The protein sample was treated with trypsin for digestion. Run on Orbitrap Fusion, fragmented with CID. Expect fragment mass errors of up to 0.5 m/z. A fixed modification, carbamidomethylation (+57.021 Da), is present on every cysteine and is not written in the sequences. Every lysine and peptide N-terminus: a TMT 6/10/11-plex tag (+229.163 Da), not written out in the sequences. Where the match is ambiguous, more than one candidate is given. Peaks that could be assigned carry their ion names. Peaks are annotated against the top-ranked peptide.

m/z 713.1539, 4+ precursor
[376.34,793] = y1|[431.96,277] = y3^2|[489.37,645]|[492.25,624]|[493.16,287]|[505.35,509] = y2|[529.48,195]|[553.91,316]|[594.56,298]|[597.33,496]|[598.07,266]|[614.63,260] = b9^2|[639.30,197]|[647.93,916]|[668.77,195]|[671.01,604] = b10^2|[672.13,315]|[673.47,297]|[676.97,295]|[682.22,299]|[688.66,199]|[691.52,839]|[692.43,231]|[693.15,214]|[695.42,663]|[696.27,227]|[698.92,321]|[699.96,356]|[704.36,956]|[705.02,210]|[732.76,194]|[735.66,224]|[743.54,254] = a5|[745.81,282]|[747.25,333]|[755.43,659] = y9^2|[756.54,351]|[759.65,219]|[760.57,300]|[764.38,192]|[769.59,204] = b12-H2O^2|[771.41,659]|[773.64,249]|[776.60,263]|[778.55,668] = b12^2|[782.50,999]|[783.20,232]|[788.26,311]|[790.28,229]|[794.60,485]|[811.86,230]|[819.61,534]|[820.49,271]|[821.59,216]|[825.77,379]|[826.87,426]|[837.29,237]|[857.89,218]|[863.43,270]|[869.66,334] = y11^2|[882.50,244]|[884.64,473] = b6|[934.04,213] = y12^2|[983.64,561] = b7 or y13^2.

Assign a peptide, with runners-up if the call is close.
TVLDLIVEDLQSTSEDKEK
ID confidence: 0.99
Other possibilities: -

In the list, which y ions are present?
y1, y2, y3, y9, y11 and y12.